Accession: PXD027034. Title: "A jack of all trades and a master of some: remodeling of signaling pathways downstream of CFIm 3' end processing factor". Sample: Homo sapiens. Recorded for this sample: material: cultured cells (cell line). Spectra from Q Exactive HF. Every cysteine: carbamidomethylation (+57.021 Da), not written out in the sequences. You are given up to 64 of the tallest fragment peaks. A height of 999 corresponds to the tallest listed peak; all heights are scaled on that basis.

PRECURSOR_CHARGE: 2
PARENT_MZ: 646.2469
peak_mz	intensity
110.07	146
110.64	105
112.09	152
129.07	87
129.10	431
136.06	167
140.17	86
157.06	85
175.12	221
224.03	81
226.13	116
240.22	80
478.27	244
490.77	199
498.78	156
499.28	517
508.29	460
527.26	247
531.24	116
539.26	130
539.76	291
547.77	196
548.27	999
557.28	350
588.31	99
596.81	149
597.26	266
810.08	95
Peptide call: not identified
Measured neutral mass: 1290.479 Da